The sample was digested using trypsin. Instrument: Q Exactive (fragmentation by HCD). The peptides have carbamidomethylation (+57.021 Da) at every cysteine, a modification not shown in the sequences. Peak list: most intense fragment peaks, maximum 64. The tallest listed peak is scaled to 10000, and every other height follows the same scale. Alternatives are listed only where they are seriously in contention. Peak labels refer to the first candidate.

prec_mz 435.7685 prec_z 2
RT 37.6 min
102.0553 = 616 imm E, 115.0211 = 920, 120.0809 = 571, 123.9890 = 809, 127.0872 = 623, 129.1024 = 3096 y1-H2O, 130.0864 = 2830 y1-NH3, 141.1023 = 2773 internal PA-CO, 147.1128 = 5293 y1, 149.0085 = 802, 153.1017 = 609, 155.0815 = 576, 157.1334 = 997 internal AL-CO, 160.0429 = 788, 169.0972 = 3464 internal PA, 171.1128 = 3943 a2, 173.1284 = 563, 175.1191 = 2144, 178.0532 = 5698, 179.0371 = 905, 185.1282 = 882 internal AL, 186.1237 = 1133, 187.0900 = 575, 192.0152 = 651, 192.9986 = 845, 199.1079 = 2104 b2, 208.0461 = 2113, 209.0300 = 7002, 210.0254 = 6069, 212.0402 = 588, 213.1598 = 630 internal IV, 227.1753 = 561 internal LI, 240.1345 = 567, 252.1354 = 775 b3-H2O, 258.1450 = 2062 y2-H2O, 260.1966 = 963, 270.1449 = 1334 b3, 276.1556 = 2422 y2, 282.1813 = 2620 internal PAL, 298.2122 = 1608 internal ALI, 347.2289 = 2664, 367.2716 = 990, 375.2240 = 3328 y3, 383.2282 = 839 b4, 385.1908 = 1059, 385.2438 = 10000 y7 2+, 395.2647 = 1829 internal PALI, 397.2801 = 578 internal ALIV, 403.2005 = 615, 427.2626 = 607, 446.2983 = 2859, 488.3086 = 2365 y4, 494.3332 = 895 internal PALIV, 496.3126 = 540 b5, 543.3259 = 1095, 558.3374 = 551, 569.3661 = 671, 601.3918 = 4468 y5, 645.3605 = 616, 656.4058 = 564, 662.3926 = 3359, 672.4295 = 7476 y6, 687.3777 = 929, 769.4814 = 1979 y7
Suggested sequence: TPALIVEK, 99%
Chemical formula: C40H71N9O12
Calculated monoisotopic mass: 869.5222 Da
Mass error: +0.3 ppm
Explained intensity: 58%